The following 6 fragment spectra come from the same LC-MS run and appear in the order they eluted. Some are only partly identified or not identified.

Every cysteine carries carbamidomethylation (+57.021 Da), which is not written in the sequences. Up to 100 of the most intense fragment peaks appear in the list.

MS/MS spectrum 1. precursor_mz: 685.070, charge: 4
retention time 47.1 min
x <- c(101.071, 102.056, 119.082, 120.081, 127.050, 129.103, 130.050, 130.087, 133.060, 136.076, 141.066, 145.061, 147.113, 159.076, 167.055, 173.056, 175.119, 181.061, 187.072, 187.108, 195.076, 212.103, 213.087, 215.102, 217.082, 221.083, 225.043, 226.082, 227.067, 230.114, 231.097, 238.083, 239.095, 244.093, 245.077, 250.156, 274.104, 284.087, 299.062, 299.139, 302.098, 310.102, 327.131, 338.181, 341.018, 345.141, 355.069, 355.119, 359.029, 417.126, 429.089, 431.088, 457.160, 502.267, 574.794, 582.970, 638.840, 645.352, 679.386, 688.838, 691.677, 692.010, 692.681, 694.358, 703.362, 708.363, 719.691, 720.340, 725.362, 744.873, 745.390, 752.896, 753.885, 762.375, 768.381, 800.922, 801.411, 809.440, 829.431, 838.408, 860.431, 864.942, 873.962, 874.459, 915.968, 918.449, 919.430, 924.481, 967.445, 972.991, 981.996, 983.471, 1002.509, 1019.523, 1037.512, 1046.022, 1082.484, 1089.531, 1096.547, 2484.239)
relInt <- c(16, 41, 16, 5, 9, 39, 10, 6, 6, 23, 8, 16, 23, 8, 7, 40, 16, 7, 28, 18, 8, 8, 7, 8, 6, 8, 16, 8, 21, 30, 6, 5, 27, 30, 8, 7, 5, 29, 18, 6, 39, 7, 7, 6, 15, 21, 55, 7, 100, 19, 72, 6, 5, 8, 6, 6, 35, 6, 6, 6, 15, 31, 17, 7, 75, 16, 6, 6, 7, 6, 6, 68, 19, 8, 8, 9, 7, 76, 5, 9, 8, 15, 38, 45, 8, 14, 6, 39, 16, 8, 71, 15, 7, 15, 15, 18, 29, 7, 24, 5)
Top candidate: DGEDQ[+0.9840]TQDTELVETRPAGDRTFQK (prob. 0.60); DGEDQTQDTELVETRPAGDRTFQK as its M+1 isotope (prob. 0.35)
The 1 Da shift has two readings: isotope or deamidation.
Fragment annotation under the best match:
809.440  y14²⁺
703.362  y12²⁺
981.996  y17²⁺
752.896  y13²⁺
874.459  y15²⁺ isotope
102.056  imm. E
173.056  b2
302.098  b3
924.481  y16²⁺
129.103  y1-H2O
873.962  y15²⁺
638.840  y11²⁺
244.093  internal AGD
284.087  b3-H2O
1096.547  y19²⁺
147.113  y1
345.141  internal TQD
417.126  b4
1046.022  y18²⁺
145.061  a2
101.071  imm. Q
864.942  y15-H2O²⁺
1019.523  y9
1037.512  y18-NH3²⁺
800.922  y14-NH3²⁺
915.968  y16-NH3²⁺
502.267  y13³⁺
972.991  y17-H2O²⁺
1002.509  y9-NH3
694.358  y12-H2O²⁺
327.131  internal TQD-H2O
679.386  y5
130.087  y1-NH3
582.970  y15³⁺
120.081  imm. F
274.104  a3

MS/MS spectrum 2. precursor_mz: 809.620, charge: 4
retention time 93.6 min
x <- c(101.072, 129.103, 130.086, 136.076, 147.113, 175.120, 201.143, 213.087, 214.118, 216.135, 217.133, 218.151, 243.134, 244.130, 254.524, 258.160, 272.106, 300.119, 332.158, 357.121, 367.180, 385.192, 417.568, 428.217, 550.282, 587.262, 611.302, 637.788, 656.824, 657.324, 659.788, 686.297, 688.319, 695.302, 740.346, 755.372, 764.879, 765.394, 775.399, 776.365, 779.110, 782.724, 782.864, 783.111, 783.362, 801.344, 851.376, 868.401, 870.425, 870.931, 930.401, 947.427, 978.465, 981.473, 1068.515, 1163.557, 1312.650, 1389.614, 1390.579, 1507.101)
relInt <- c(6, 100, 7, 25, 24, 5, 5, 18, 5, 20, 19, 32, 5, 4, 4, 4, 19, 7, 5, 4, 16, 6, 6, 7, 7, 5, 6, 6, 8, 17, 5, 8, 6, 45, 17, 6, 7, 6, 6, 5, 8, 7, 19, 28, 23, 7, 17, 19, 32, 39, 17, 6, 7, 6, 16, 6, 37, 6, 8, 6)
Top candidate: [+42.0106]-CKLEEMGFKDTDPDSKPFSLQETYEAK (prob. 0.85)
Molecular formula: C141H215N33O50S2; Backbone bonds with an ion: 11 of 26
Fragment annotation:
129.103  y1-H2O
870.931  y15²⁺ isotope
1312.650  y11
870.425  y15²⁺
218.151  y2
136.076  imm. Y
147.113  y1
868.401  y7
740.346  y6
851.376  y7-NH3
1068.515  y9
656.824  y11²⁺
782.724  y20³⁺
978.465  y17²⁺
428.217  internal PDSK
130.086  y1-NH3
300.119  internal PDS
755.372  y13-H2O²⁺
981.473  y8
611.302  y5
101.072  imm. Q
332.158  internal PFS

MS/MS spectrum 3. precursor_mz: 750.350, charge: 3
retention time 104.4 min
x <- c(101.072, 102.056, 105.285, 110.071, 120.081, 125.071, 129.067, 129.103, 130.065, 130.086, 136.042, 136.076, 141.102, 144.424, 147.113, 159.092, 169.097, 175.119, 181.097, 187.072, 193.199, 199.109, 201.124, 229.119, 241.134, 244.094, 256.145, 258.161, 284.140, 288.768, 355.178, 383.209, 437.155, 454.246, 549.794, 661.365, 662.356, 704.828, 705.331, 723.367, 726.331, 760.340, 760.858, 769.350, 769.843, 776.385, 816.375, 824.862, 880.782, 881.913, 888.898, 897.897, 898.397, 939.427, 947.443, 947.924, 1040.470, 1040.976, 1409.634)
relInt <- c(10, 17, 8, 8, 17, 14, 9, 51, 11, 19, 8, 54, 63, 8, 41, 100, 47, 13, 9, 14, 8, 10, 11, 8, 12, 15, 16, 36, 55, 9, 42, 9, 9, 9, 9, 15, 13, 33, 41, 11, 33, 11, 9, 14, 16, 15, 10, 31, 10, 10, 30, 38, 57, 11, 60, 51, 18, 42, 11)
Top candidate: APWVEQEGPEYWDRETQK as its M+1 isotope (prob. 0.90)
Molecular formula: C101H142N26O33; Backbone bonds with an ion: 8 of 17
Fragment annotation:
159.092  imm. W
141.102  a2
947.443  y15²⁺
898.397  y14²⁺ isotope
284.140  internal PW
136.076  imm. Y
129.103  y1-H2O
169.097  b2
1040.976  y16²⁺ isotope
355.178  b3
147.113  y1
705.331  y11²⁺ isotope
897.897  y14²⁺
704.828  y11²⁺
824.862  y13-NH3²⁺
888.898  y14-H2O²⁺
130.086  y1-NH3
1040.470  y16²⁺
102.056  imm. E
256.145  internal PW-CO
661.365  y5
776.385  y6
187.072  internal EG
769.350  y12²⁺
760.340  y12-H2O²⁺
201.124  internal VE-CO
101.072  imm. Q
454.246  b4
383.209  internal PWV
229.119  internal VE

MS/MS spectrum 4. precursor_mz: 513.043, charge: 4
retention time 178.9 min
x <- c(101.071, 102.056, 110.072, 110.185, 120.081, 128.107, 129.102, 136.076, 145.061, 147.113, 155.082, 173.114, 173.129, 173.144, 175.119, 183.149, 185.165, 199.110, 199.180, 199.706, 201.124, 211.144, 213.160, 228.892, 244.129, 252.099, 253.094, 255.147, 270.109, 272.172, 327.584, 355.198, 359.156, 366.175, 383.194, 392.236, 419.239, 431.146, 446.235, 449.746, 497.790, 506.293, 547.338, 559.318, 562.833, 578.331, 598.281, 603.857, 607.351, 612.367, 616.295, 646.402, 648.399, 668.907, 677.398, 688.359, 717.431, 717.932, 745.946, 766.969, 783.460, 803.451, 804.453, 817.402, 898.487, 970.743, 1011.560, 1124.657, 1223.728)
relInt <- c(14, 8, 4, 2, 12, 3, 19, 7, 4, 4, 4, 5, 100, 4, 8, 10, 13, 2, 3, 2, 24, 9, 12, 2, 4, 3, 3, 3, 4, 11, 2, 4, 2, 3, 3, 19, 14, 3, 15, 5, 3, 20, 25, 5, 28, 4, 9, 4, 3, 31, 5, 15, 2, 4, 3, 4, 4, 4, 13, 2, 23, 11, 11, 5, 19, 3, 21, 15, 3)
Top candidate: TVSGVN[+0.9840]GPLVILDHVKFPR (prob. 0.99)
Molecular formula: C94H153N25O26; Backbone bonds with an ion: 15 of 18
Fragment annotation:
173.129  a2
612.367  y10²⁺
562.833  y9²⁺
547.338  y4
201.124  b2
783.460  y6
1011.560  y8
506.293  y8²⁺
898.487  y7
392.236  y6²⁺
646.402  y5
1124.657  y9
419.239  y3
745.946  y13²⁺
185.165  internal LV-CO
120.081  imm. F
213.160  internal LV
803.451  y14²⁺
272.172  y2
183.149  internal PL-CO
598.281  b7-H2O
211.144  internal PL
175.119  y1
616.295  b7
449.746  y7²⁺
155.082  internal GP
145.061  internal SG
717.932  y12²⁺ isotope
717.431  y12²⁺
244.129  internal VSG
270.109  internal N[+0.9840]GP
668.907  y11²⁺
110.072  imm. H
603.857  y10-NH3²⁺
1223.728  y10
383.194  internal N[+0.9840]GPL
366.175  internal LDH
253.094  internal DH
255.147  y2-NH3
359.156  internal SGVN[+0.9840]

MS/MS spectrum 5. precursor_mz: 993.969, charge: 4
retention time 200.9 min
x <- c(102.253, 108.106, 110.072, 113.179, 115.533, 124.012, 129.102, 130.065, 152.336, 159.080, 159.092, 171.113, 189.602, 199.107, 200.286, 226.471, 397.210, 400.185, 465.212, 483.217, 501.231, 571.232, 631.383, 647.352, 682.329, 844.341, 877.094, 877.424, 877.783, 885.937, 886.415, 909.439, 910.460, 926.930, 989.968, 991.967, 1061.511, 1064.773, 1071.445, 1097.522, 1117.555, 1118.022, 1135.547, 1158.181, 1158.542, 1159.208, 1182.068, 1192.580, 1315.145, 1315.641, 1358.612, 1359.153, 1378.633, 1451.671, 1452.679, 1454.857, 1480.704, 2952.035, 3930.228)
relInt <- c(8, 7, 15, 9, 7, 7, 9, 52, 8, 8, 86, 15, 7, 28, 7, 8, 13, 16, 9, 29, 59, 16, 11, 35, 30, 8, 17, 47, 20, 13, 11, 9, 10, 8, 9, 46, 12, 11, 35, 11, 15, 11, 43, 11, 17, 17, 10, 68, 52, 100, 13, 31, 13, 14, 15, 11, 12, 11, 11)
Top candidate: TPSNTPSAEADWSPGLELHPDYKTWGPEQVCSFLR (prob. 0.90)
Molecular formula: C177H258N46O57S; Backbone bonds with an ion: 12 of 34
Fragment annotation:
1315.641  y22²⁺ isotope
159.092  imm. W
1192.580  y10
501.231  b5
1315.145  y22²⁺
877.424  y14-NH3²⁺
991.967  y16²⁺
1135.547  y9
1071.445  b11
647.352  internal PGLELH
682.329  y5
483.217  b5-H2O
199.107  b2
877.094  y22³⁺
571.232  internal PSAEAD
400.185  b4
110.072  imm. H
171.113  a2
1117.555  y9-H2O
1451.671  y24²⁺
1378.633  y11
885.937  y14²⁺
909.439  y7

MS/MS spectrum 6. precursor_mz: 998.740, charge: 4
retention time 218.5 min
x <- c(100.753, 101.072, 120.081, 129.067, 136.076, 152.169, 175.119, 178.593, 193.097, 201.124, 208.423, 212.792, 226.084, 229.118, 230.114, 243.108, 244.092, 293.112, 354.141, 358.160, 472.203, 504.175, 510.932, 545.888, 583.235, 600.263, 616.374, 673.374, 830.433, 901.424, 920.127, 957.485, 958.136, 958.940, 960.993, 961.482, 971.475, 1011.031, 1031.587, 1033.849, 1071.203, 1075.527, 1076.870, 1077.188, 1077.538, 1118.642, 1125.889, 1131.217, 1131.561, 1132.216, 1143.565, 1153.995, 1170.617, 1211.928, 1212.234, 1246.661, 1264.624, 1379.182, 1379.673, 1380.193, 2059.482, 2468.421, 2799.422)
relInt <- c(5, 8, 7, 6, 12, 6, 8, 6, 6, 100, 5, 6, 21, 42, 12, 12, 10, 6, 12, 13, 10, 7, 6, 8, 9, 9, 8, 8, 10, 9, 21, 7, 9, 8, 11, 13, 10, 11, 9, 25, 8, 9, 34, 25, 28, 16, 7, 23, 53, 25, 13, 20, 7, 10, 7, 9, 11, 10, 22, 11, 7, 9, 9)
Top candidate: DIENQYETQITQIEHEVSSSGQEVQSSAKEVTQLR as its M+1 isotope (prob. 0.85)
Molecular formula: C166H268N48O66; Backbone bonds with an ion: 17 of 34
Fragment annotation:
201.124  a2
1131.561  y30³⁺ isotope
229.118  b2
1076.870  y29³⁺
1033.849  y28³⁺
1131.217  y30³⁺
1379.673  y25²⁺ isotope
226.084  internal EN-H2O
358.160  b3
1143.565  y21²⁺
230.114  internal TQ
243.108  internal NQ
136.076  imm. Y
1264.624  y23²⁺
960.993  y18²⁺
1379.182  y25²⁺
472.203  b4
1211.928  y32³⁺
244.092  internal EN
830.433  y15²⁺
1246.661  y11
1031.587  y9
583.235  b5-NH3
600.263  b5
616.374  y5
175.119  y1
101.072  imm. Q
673.374  y12²⁺
957.485  y26³⁺
293.112  internal YE

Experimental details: The sample was obtained from Homo sapiens. The study maps proteome changes in primary human peripheral blood mononuclear cells after inflammatory stimulation and after additional treatment with the anti-inflammatory drug dexamethasone. This dataset holds only the cytoplasmic protein fractions of stimulated, dexamethasone-treated cells from three donors, each measured in several runs. The sample: material: peripheral blood mononuclear cells; treatment: inflammatory stimulation plus dexamethasone; extract: cytoplasmic proteins. The protease used was trypsin. MS2 fragmentation method: HCD.